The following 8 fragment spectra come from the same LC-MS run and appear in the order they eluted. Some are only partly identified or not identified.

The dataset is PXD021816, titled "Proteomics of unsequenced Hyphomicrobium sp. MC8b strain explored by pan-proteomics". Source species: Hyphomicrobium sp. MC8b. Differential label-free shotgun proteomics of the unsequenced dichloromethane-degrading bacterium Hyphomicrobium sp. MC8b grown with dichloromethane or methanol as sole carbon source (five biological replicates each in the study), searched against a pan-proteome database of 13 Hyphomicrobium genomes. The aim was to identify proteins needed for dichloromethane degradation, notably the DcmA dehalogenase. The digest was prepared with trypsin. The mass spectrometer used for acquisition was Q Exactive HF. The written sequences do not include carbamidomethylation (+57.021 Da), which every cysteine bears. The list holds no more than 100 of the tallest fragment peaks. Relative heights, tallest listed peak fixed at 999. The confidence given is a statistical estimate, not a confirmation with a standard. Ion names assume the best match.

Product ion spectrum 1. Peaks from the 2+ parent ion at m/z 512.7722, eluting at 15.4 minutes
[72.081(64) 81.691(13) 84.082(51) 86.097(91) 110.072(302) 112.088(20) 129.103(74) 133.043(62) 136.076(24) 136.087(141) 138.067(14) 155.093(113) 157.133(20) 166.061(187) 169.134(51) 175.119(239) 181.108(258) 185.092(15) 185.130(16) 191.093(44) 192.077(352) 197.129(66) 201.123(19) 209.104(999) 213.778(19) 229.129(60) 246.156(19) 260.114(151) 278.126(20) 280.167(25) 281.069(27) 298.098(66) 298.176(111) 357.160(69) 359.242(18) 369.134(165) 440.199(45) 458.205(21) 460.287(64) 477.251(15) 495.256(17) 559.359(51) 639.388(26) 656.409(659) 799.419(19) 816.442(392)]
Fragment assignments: -
Proposed peptide: not identified

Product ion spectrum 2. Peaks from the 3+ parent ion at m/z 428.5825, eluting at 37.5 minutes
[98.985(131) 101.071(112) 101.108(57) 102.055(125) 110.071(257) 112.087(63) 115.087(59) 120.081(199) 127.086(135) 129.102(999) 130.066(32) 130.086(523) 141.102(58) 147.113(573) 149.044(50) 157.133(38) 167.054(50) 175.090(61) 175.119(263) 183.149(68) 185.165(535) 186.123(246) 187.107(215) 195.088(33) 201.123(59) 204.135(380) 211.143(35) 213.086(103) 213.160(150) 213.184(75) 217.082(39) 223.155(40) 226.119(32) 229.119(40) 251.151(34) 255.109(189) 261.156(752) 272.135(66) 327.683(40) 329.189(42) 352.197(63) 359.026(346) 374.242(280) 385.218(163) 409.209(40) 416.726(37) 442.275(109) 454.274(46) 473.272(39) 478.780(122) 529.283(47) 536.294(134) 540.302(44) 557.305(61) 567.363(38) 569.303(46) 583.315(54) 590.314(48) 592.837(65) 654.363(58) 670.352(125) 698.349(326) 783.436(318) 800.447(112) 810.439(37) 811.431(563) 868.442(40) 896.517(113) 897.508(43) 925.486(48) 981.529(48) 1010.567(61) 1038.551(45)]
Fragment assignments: 129.10: y1-18; 261.16: y3; 147.11: y1; 185.17: a2; 130.09: y1-17; 204.14: y2; 186.12: y2-18; 187.11: y2-17; 385.22: int(LDR); 213.16: b2; 536.29: y10^2; 478.78: y9^2; 800.45: y8; 592.84: y11^2; 112.09: Imm-R-17; 101.11: Imm-K; 590.31: y6; 454.27: int(RPLS); 540.30: int(PLSE(me)V)
Proposed peptide: VLDRPLSE(me)VGGK [60%]

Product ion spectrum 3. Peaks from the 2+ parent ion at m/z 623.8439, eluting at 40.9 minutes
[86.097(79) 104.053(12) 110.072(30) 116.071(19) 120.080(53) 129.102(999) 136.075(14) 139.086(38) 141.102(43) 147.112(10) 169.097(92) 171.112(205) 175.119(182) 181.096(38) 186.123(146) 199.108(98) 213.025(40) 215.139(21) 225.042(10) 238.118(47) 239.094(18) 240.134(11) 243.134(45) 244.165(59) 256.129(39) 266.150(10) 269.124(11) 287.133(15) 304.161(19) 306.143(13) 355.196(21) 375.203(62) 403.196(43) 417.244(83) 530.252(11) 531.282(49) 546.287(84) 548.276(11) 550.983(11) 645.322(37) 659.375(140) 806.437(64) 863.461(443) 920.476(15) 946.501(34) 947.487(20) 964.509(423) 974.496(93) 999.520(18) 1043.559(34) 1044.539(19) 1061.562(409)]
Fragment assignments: -
Proposed peptide: not identified

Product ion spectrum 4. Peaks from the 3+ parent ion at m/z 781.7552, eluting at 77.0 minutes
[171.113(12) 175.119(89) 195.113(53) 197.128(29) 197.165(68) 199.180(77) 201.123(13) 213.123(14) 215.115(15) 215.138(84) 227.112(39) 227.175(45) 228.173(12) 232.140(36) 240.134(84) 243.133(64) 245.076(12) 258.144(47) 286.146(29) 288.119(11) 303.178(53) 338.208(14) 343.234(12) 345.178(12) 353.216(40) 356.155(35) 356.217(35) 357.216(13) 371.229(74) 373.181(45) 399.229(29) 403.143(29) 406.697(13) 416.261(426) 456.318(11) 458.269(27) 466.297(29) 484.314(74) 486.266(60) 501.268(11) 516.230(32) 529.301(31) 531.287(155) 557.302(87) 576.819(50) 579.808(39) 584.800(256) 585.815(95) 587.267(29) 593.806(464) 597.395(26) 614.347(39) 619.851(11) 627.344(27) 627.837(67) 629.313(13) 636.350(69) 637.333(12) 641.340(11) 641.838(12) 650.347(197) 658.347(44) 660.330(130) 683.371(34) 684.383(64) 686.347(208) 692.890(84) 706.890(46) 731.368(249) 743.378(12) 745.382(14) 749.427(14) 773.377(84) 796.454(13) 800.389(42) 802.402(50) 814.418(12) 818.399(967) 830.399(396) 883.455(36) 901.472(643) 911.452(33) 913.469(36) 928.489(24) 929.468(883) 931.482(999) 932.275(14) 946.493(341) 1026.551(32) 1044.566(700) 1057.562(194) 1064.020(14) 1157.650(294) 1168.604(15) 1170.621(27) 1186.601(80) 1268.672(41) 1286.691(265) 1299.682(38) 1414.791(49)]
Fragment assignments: 931.48: y9; 818.40: y8; 1044.57: y10; 416.26: y4; 1157.65: y11; 1286.69: y12; 731.37: y7; 531.29: y5; 660.33: y6; 175.12: y1; 240.13: int(KE-18); 215.14: int(EL-28); 199.18: int(IL-28); 484.31: int(KEIL); 371.23: int(KEI); 243.13: int(EL); 303.18: y3; 1414.79: y13; 258.14: int(KE); 227.18: int(IL); 800.39: y8-18; 1268.67: y12-18; 353.22: int(KEI-18); 913.47: y9-18; 232.14: y2; 356.22: int(EIL); 1026.55: y10-18; 403.14: int(SAED); 215.12: y2-17; 338.21: int(EIL-18); 357.22: int(VKE); 201.12: int(IS); 171.11: int(LG); 228.17: int(VK); 245.08: int(EN(deam)); 288.12: int(SAE)
Proposed peptide: ARELGEN(deam)GVKEILISAEDLAGR via the M+2 peak [80%]; or ARELGENGVKEILISAEDLAGR via the M+3 peak [5%]
Source protein: DNA-directed RNA polymerase subunit beta (rpoB, N0BCF3)

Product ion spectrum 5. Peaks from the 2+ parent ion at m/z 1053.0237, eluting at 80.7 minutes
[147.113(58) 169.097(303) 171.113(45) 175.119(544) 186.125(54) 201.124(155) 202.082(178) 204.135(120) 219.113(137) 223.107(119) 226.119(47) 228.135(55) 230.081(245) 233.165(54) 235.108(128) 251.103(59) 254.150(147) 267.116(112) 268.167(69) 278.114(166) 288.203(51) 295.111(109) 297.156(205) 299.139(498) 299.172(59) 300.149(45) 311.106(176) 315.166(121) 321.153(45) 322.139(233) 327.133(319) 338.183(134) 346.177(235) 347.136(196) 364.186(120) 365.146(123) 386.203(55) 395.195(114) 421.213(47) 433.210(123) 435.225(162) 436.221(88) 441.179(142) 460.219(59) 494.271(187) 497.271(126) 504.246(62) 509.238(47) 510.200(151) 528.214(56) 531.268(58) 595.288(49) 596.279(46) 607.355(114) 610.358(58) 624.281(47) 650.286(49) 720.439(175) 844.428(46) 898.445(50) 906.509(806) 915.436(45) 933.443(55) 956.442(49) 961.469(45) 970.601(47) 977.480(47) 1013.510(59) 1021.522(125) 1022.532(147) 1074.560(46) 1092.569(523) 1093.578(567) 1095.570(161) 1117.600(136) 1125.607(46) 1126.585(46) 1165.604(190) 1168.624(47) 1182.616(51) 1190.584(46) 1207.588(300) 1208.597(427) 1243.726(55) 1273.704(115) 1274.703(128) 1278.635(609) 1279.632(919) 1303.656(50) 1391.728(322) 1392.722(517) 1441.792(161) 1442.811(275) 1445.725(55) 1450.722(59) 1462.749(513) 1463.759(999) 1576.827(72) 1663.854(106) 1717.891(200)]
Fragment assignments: 1463.76: y14+i; 1279.63: y12+i; 906.51: y8; 1278.64: y12; 1093.58: y10+i; 175.12: y1; 1092.57: y10; 1392.72: y13+i; 1462.75: y14; 299.14: a2; 1208.60: y11+i; 1391.73: y13; 327.13: b2; 1207.59: y11; 297.16: int(NSI-18); 347.14: int(YNS-18); 494.27: y4; 720.44: y6; 510.20: b4-18; 1022.53: y9+i; 441.18: b3; 338.18: y2; 1021.52: y9; 365.15: int(YNS); 315.17: int(NSI); 607.36: y5; 528.21: b4; 386.20: int(NSIA); 1445.73: y14-17; 595.29: y11-18^2; 1190.58: y11-17; 1074.56: y10-18; 961.47: y18-18^2; 321.15: y2-17
Proposed peptide: YYNSIAIADADGEILGVYR via the M+2 peak [99%]
PTMs: none
Monoisotopic mass: 2102.0320 Da
Source protein: N-carbamoylputrescine amidase (SAMN04488557_3332, A0A1I7NSX8)
Residues whose order the peaks leave open: G12-E13, G16-V17

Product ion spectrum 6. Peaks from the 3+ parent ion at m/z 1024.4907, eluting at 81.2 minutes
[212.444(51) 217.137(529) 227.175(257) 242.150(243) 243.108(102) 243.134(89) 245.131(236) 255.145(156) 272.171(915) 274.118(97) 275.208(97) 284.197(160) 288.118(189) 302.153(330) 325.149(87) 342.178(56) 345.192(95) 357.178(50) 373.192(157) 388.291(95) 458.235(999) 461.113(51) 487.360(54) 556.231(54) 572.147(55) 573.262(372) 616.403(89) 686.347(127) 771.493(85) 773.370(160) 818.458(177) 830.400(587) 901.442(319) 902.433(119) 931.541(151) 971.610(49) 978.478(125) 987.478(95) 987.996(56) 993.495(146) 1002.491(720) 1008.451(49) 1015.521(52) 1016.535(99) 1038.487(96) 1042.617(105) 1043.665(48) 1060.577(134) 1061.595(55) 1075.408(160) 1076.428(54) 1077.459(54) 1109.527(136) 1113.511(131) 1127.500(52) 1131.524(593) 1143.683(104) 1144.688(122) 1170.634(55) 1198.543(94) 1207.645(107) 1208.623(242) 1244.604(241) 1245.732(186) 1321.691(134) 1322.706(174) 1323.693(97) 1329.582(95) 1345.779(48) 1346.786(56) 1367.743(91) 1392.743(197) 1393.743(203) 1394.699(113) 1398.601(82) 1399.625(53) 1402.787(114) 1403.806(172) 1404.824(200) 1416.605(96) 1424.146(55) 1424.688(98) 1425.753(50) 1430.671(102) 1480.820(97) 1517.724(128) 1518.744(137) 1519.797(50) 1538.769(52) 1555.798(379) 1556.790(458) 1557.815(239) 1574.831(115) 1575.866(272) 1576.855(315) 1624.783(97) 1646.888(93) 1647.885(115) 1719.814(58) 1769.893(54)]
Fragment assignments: 217.14: a2; 245.13: b2; 1393.74: y12+i; 1392.74: y12; 818.46: y7; 931.54: y8; 1321.69: y11; 1060.58: y9; 1207.65: y10; 275.21: y2; 388.29: y3; 616.40: y5; 487.36: y4
Proposed peptide: MLAALEDDDDVQN(deam)VFANFEISDEVLKK via the M+2 peak [70%]; or MLAALEDDDDVQ(deam)NVFANFEISDEVLKK via the M+2 peak [15%]; or MLAALEDDDDVQNVFANFEISDEVLKK via the M+3 peak [5%]

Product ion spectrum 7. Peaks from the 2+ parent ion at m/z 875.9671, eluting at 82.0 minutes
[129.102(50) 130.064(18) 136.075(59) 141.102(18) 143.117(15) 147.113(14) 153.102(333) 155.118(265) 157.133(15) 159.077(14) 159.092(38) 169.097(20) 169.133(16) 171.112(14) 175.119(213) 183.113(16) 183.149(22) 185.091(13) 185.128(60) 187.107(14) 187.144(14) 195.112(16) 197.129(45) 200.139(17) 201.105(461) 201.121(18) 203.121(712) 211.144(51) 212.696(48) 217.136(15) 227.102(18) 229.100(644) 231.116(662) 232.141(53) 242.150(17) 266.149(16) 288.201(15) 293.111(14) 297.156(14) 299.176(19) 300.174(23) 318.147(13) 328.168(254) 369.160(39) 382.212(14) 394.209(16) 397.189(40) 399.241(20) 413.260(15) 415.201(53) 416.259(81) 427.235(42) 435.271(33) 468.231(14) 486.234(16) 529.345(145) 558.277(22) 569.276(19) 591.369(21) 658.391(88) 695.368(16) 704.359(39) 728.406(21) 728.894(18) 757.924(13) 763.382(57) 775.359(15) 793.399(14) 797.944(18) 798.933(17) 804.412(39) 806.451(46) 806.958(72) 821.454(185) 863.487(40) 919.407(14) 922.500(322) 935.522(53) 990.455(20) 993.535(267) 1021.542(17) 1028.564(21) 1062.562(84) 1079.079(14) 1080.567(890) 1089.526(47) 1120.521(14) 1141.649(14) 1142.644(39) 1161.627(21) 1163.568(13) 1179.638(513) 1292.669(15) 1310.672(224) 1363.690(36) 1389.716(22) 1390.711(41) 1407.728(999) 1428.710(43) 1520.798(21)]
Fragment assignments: -
Proposed peptide: unknown

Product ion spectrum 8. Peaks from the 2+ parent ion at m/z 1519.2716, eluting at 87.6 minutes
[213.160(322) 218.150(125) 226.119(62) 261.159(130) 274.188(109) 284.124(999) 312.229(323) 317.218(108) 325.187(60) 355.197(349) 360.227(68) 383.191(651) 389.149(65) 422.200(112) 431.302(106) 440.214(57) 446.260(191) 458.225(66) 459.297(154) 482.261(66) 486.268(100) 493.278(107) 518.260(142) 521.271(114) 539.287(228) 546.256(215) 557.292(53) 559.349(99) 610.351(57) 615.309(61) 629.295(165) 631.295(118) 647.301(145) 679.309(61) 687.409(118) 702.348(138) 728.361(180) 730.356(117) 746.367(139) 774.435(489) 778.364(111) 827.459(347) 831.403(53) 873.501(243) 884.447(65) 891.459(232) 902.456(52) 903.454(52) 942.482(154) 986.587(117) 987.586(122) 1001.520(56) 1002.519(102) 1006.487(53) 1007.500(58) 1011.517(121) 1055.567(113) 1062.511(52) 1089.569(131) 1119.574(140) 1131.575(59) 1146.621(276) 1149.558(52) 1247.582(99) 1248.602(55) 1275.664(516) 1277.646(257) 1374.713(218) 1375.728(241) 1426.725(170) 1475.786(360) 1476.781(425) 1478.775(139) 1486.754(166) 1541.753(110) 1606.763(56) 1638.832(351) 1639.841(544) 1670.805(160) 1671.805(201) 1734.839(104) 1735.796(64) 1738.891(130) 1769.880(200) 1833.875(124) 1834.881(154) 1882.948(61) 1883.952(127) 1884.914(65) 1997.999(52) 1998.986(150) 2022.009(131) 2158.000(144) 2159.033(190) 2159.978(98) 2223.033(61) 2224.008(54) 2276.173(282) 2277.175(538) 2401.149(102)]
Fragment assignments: 827.46: y7-64; 312.23: b3; 213.16: b2; 891.46: y7; 1671.81: y14-64+i; 1769.88: y15-64; 1670.81: y14-64; 459.30: b4; 1834.88: y15+i; 1998.99: y17-64+i; 1119.57: y9; 1089.57: b9; 1833.88: y15; 1055.57: y9-64; 274.19: y2; 431.30: a4; 486.27: y4-64; 679.31: y5; 615.31: y5-64; 1006.49: y8; 902.46: b15^2; 1998.00: y17-64
Proposed peptide: IVVFLNKCDIVEDEELLDLVEM(ox)EVR via the M+2 peak [85%]
PTMs: oxidation on M22
Monoisotopic mass: 3034.5243 Da
Source protein: Elongation factor Tu (tuf, A0A1I7ND00)
Residues whose order the peaks leave open: I1-V2, L5-D9, V11-E15, L19-V20, E21-E23, V24-R25